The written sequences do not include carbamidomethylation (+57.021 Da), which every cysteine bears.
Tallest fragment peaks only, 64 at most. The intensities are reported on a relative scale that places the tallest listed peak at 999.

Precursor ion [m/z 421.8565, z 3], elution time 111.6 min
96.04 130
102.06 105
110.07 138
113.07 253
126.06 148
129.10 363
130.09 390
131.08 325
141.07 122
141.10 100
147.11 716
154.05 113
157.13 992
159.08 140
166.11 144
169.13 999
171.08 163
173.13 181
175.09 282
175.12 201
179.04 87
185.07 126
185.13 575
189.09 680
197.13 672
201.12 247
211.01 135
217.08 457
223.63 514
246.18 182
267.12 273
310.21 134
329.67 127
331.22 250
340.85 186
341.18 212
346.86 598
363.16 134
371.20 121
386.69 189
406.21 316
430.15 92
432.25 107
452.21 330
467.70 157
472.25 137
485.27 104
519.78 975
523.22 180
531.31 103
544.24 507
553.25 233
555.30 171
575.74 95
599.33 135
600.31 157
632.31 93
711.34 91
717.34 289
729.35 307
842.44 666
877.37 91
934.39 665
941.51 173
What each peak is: 175.12 is y1 +R | 331.22 is y2 +R | 166.11 is y2^2+ | 223.63 is y3^2+ +D | 329.67 is y5^2+ +PD | 386.69 is y6^2+ +N | 553.25 is y8^2+ +WM(+15.99) | 159.08 is b2 +GT | 141.07 is b2-18 | 131.08 is a2
Possible sequences: {"GTWM(+15.99)NPDDRR": 0.80, "GTW(+15.99)MNPDDRR": 0.15}
Too few site-determining ions to place the modification firmly.
Measured neutral mass: 1262.548 Da

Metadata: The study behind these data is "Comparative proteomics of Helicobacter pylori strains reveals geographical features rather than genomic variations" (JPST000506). Conditions of this sample: organism: Helicobacter pylori. Protease used: trypsin.